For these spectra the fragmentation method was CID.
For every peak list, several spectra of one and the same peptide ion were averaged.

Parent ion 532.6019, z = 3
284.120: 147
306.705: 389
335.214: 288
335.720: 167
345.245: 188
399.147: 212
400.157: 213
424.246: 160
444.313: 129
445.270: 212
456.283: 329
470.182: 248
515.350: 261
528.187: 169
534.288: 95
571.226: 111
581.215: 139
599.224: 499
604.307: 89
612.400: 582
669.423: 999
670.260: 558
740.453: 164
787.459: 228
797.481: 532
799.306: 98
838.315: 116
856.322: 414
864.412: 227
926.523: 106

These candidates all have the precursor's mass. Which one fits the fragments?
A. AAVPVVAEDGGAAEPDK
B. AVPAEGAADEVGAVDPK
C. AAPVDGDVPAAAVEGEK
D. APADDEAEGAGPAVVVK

Option D, APADDEAEGAGPAVVVK. Matched b and y ions by option: 0 for A, 0 for B, 0 for C and 15 for D.

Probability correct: 0.99
Peak identities: {"internal PAD": 284.120, "y6^2+": 306.705, "y7^2+": 335.214, "y7^2+ isotope": 335.720, "y3": 345.245, "internal PADD": 399.147, "y4": 444.313, "b5": 470.182, "y5": 515.350, "internal PADDE": 528.187, "a6": 571.226, "b6-H2O": 581.215, "b6": 599.224, "y6": 612.400, "y7": 669.423, "b7": 670.260, "y8": 740.453, "y9": 797.481, "b8": 799.306, "b9-H2O": 838.315, "b9": 856.322, "y10": 926.523}